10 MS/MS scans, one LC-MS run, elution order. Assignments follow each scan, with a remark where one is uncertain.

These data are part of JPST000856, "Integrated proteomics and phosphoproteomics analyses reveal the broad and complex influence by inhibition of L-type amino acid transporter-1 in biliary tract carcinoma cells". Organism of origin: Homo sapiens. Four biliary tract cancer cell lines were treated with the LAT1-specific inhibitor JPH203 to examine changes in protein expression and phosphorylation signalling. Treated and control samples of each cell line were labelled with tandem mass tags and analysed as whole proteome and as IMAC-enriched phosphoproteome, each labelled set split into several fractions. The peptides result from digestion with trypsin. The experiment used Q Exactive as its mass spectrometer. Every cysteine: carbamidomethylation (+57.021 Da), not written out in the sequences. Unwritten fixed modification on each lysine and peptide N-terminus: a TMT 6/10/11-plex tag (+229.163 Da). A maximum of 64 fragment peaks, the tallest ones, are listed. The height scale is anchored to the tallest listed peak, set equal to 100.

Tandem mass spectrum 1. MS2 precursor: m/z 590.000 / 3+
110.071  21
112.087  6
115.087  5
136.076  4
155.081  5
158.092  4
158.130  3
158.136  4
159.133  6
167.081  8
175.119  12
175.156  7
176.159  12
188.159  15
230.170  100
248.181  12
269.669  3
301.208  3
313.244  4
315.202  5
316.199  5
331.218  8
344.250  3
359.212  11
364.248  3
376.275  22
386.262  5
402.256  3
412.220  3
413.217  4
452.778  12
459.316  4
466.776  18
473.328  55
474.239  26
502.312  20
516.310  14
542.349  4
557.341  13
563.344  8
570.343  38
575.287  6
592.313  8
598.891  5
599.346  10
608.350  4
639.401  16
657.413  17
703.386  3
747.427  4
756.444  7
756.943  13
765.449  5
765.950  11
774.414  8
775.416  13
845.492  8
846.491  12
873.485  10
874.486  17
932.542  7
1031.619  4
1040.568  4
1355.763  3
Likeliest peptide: EDTKVPS(ph)PK
Certainty: confident
Alternative assignments: none found
Chemical formula: C67[13C]12H134N14[15N]3O25P; Explained intensity: 45%; Protein match: Zinc finger protein 532 (ZNF532, Q9HCE3); Taxon: Homo sapiens
Ions assigned: 376.28 y1; 473.33 y2; 359.21 b1; 474.24 b2; 575.29 b3; 932.54 b4; 466.78 b4^2+; 1031.62 b5; 516.31 b5^2+; 542.35 y3-H3PO4; 639.40 y4-H3PO4; 598.89 y7-H3PO4^2+; 599.35 b7-H3PO4^2+; 331.22 a1; 557.34 p-H3PO4^3+; 230.17 cleaved tag

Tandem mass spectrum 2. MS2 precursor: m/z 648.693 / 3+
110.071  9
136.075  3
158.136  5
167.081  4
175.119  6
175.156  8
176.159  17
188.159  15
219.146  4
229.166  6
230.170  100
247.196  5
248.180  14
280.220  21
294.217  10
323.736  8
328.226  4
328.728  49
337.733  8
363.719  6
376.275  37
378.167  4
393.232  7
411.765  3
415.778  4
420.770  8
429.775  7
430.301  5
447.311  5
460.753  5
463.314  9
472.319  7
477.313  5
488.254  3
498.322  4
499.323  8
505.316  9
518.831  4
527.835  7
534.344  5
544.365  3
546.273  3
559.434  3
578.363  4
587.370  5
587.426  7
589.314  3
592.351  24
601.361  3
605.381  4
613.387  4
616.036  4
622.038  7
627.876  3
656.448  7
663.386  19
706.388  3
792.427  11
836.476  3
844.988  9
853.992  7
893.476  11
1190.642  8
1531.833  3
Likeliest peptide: KS(ph)PSLTEASEK
Certainty: confident
Alternative assignments: none found
Chemical formula: C73[13C]12H146N16[15N]3O29P; Explained intensity: 54%; Protein match: DNA cross-link repair 1A protein (DCLRE1A, Q6PJP8); Taxon: Homo sapiens
Ions assigned: 376.28 y1; 505.32 y2; 592.35 y3; 663.39 y4; 792.43 y5; 893.48 y6; 1190.64 y9; 587.43 b1; 294.22 b1^2+; 656.45 b2-H3PO4; 328.73 b2-H3PO4^2+; 420.77 b4-H3PO4^2+; 460.75 b4-H2O^2+; 477.31 b5-H3PO4^2+; 527.84 b6-H3PO4^2+; 627.88 b8-H3PO4^2+; 559.43 a1; 616.04 p-H3PO4^3+; 230.17 cleaved tag

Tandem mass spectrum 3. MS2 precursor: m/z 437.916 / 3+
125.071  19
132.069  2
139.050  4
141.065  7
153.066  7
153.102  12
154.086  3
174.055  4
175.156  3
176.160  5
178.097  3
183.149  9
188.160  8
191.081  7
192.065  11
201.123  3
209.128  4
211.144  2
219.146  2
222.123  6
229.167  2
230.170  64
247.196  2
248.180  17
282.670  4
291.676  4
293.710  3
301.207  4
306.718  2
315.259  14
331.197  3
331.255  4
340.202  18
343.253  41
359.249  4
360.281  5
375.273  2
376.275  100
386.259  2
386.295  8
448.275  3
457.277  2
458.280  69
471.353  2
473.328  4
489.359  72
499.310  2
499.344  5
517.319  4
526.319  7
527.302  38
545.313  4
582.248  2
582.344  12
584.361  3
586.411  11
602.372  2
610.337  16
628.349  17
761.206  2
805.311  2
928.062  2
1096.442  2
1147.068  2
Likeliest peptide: LDST(ph)PLK
Certainty: fairly confident
Alternative assignments: none found
Chemical formula: C50[13C]8H101N10[15N]2O19P; Explained intensity: 64%; Protein match: Katanin p60 ATPase-containing subunit A1 (KATNA1, O75449); Taxon: Homo sapiens
Ions assigned: 376.28 y1; 489.36 y2; 586.41 y3; 293.71 y3^2+; 343.25 b1; 458.28 b2; 545.31 b3; 359.25 y1-NH3; 527.30 b3-H2O; 628.35 b4-H3PO4; 315.26 a1; 517.32 a3; 183.15 internal-PL-CO; 211.14 internal-PL; 230.17 cleaved tag

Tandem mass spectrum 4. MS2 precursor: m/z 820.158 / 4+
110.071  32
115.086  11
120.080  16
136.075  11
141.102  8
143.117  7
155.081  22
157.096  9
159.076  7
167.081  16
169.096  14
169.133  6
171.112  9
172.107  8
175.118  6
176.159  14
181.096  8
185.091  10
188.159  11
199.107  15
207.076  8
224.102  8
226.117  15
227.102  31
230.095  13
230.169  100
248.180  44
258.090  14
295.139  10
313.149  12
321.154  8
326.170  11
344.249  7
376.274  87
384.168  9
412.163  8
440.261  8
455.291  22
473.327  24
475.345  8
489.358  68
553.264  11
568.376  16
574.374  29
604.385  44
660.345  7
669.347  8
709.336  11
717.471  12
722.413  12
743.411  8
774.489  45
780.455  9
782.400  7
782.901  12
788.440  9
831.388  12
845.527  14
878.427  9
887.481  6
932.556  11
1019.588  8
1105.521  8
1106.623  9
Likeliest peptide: RS(ph)LPDSASPAGSPEVPGPCSSSAGLDLK
Certainty: tentative
Alternative assignments: RSLPDSAS(ph)PAGSPEVPGPCSSSAGLDLK, doubtful; RSLPDSASPAGS(ph)PEVPGPCSSSAGLDLK, doubtful
Protein match: Ubiquitin carboxyl-terminal hydrolase MINDY-2 (MINDY2, Q8NBR6); Taxon: Homo sapiens
Ions assigned, taking the likeliest candidate: 376.27 y1; 489.36 y2; 604.39 y3; 717.47 y4; 774.49 y5; 845.53 y6; 932.56 y7; 1019.59 y8; 1106.62 y9; 553.26 b2; 878.43 b5; 831.39 b14^2+; 455.29 b2-H3PO4; 568.38 b3-H3PO4; 780.46 b5-H3PO4; 1105.52 b8-H2O; 669.35 b12-H3PO4^2+; 709.34 b12-H2O^2+; 782.40 b14-H3PO4^2+; 226.12 internal-PAG; 313.15 internal-SPAG; 326.17 internal-LPD; 412.16 internal-PGPC; 230.17 cleaved tag; 782.90 b14-H3PO4^2+ isotope

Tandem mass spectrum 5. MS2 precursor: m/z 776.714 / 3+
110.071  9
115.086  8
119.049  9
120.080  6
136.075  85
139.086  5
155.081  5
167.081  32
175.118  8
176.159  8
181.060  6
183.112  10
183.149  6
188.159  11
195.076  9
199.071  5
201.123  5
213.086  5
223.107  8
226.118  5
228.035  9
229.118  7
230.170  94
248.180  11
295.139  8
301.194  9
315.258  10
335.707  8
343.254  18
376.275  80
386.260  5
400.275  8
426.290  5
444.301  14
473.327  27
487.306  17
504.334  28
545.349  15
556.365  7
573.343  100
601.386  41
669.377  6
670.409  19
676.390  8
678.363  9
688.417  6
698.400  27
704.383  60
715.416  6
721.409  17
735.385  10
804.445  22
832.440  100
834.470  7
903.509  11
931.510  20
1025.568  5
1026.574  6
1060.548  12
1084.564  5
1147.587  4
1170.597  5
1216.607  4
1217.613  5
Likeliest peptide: LTEMQVESSYYS(ph)PQK
Certainty: fairly confident
Alternative assignments: LTEMQVESS(ph)YYSPQK, doubtful
Chemical formula: C94[13C]8H161N20[15N]2O35PS; Explained intensity: 71%; Protein match: Intermembrane lipid transfer protein VPS13B (VPS13B, Q7Z7G8); Taxon: Homo sapiens
Ions assigned, taking the likeliest candidate: 376.28 y1; 504.33 y2; 601.39 y3; 301.19 y3^2+; 343.25 b1; 444.30 b2; 573.34 b3; 704.38 b4; 832.44 b5; 931.51 b6; 1060.55 b7; 1147.59 b8; 487.31 y2-NH3; 670.41 y4-H3PO4; 335.71 y4-H3PO4^2+; 1170.60 y8-H3PO4; 426.29 b2-H2O; 1216.61 b9-H2O; 315.26 a1; 545.35 a3; 676.39 a4; 804.45 a5; 903.51 a6; 201.12 internal-VE-CO; 226.12 internal-PQ; 229.12 internal-VE; 136.08 immonium Y; 230.17 cleaved tag; 1217.61 b9-H2O isotope

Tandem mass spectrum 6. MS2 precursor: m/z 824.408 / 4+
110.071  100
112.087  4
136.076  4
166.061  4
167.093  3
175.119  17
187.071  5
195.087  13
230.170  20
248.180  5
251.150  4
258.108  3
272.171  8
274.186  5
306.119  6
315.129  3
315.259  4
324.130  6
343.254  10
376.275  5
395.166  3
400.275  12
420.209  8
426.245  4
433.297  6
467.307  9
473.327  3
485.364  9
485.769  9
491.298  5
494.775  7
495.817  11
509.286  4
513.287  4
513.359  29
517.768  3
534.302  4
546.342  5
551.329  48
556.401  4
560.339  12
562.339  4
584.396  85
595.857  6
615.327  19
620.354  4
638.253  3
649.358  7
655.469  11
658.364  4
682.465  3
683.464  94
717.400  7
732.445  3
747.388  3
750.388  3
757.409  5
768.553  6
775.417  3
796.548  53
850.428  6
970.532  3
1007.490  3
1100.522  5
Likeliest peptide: LGIAVIHGEAQDAESDLVDGRHS(ph)PPM(ox)VR
Certainty: fairly confident
Alternative assignments: none found
Chemical formula: C134[13C]4H226N40[15N]O48PS; Explained intensity: 81%; Protein match: Phosphoribosyl pyrophosphate synthase-associated protein 2 (PRPSAP2, O60256); Taxon: Homo sapiens
Ions assigned: 175.12 y1; 274.19 y2; 615.33 y5; 343.25 b1; 400.28 b2; 513.36 b3; 584.40 b4; 683.46 b5; 796.55 b6; 467.31 b7^2+; 495.82 b8^2+; 560.34 b9^2+; 595.86 b10^2+; 717.40 b12^2+; 517.77 y9-H3PO4^2+; 551.33 b9-H2O^2+; 315.26 a1; 485.36 a3; 556.40 a4; 655.47 a5; 768.55 a6; 167.09 internal-HG-CO; 187.07 internal-GE; 195.09 internal-HG; 251.15 internal-IH; 258.11 internal-GEA; 306.12 internal-HGE-H2O; 315.13 internal-AQD; 324.13 internal-HGE; 395.17 internal-HGEA; 110.07 immonium H; 112.09 immonium R-NH3; 230.17 cleaved tag

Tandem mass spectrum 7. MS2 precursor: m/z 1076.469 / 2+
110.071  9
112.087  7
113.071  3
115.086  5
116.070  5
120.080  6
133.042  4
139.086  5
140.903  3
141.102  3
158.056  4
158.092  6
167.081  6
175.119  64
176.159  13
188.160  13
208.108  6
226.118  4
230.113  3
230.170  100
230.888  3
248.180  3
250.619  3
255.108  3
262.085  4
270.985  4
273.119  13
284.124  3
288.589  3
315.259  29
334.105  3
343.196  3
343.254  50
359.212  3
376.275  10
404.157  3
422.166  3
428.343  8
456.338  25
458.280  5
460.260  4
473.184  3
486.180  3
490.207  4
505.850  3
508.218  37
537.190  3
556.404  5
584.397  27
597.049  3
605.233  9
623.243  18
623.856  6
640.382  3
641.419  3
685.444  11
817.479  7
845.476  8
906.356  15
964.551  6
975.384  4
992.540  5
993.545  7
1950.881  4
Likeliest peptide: LLQTCFSS(ph)PADDSMDR
Certainty: fairly confident
Alternative assignments: LLQTCFS(ph)SPADDSMDR, doubtful
Chemical formula: C83[13C]4H140N22[15N]O34PS2; Explained intensity: 76%; Protein match: Hsp70-binding protein 1 (HSPBP1, Q9NZL4); Taxon: Homo sapiens
Ions assigned, taking the likeliest candidate: 175.12 y1; 508.22 y4; 623.24 y5; 906.36 y8; 343.25 b1; 456.34 b2; 584.40 b3; 685.44 b4; 845.48 b5; 992.54 b6; 158.09 y1-NH3; 273.12 y2-NH3; 404.16 y3-NH3; 490.21 y4-H2O; 605.23 y5-H2O; 975.38 y9-H3PO4; 315.26 a1; 428.34 a2; 556.40 a3; 817.48 a5; 964.55 a6; 230.11 internal-QT; 262.09 internal-TC; 284.12 internal-PAD; 334.11 internal-DSM; 343.20 internal-LQT; 486.18 internal-PADDS; 112.09 immonium R-NH3; 120.08 immonium F; 133.04 immonium C(cam); 230.17 cleaved tag

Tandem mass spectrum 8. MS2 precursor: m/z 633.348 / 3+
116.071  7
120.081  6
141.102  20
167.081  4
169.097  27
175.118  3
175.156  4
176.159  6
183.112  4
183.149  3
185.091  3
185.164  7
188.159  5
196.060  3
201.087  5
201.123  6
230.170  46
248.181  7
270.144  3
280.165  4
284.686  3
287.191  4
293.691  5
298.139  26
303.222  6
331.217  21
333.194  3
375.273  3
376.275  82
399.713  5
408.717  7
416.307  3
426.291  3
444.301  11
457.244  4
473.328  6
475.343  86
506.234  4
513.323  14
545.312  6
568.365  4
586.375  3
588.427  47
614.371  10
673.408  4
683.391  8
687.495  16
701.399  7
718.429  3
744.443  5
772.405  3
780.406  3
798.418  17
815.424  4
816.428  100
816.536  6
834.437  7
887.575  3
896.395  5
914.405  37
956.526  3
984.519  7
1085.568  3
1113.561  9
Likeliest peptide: TIS(ph)TSDPAEVLVK
Certainty: leaning
Alternative assignments: TIST(ph)SDPAEVLVK, doubtful; TISTS(ph)DPAEVLVK, doubtful
Protein match: Protein LYRIC (MTDH, Q86UE4); Taxon: Homo sapiens
Ions assigned, taking the likeliest candidate: 376.28 y1; 475.34 y2; 588.43 y3; 687.50 y4; 816.54 y5; 887.58 y6; 331.22 b1; 444.30 b2; 914.41 b6; 426.29 b2-H2O; 513.32 b3-H3PO4; 614.37 b4-H3PO4; 701.40 b5-H3PO4; 816.43 b6-H3PO4; 896.40 b6-H2O; 984.52 b8-H3PO4; 1113.56 b9-H3PO4; 303.22 a1; 416.31 a2; 141.10 internal-PA-CO; 169.10 internal-PA; 201.09 internal-AE; 298.14 internal-PAE; 230.17 cleaved tag

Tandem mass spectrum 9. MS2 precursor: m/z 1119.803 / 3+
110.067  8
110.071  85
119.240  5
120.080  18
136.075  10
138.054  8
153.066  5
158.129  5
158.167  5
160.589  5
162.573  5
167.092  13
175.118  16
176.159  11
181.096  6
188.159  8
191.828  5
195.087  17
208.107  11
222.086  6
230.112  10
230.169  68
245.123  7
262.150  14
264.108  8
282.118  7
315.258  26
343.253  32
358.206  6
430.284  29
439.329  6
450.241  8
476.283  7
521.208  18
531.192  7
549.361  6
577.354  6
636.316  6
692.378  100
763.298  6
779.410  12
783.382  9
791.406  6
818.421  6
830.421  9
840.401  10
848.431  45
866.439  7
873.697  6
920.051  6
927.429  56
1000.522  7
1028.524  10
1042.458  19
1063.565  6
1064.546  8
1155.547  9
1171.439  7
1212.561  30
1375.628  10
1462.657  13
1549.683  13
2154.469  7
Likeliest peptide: LSFDSSPTS(ph)S(ph)TDGHSSYGLDSGFCTISR
Certainty: doubtful
Alternative assignments: LSFDSSPTSS(ph)T(ph)DGHSSYGLDSGFCTISR, doubtful; LSFDSSPTS(ph)ST(ph)DGHSSYGLDSGFCTISR, doubtful
Ions assigned, taking the likeliest candidate: 175.12 y1; 262.15 y2; 476.28 y4; 636.32 y5; 783.38 y6; 840.40 y7; 927.43 y8; 1042.46 y9; 1155.55 y10; 1212.56 y11; 1375.63 y12; 1462.66 y13; 1549.68 y14; 343.25 b1; 430.28 b2; 577.35 b3; 692.38 b4; 779.41 b5; 866.44 b6; 1064.55 b8; 245.12 y2-NH3; 358.21 y3-NH3; 848.43 b6-H2O; 315.26 a1; 549.36 a3; 167.09 internal-GH-CO; 195.09 internal-GH; 264.11 internal-GHS-H2O; 282.12 internal-GHS; 110.07 immonium H; 120.08 immonium F; 136.08 immonium Y; 230.17 cleaved tag

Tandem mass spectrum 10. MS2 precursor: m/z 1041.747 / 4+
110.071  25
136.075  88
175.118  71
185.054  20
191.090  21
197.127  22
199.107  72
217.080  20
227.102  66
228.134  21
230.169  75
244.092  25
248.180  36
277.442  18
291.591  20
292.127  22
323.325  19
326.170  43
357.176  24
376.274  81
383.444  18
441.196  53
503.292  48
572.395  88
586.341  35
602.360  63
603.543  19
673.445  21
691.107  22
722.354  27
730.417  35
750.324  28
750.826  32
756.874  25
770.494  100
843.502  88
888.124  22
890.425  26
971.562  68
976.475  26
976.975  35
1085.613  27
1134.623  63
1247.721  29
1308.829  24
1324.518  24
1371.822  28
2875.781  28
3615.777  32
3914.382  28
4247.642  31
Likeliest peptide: RKGS(ph)DDDGGDS(ph)PVQDIDTPEVDLYQLQVNTLR
Certainty: tentative
Alternative assignments: RKGS(ph)DDDGGDSPVQDIDT(ph)PEVDLYQLQVNTLR, doubtful; RKGSDDDGGDS(ph)PVQDIDT(ph)PEVDLYQLQVNTLR, doubtful
Protein match: Histone deacetylase complex subunit SAP30 (SAP30, O75446); Taxon: Homo sapiens
Ions assigned, taking the likeliest candidate: 175.12 y1; 503.29 y4; 602.36 y5; 730.42 y6; 843.50 y7; 971.56 y8; 1134.62 y9; 326.17 internal-PEV; 357.18 internal-QDI; 441.20 internal-PEVD; 136.08 immonium Y; 230.17 cleaved tag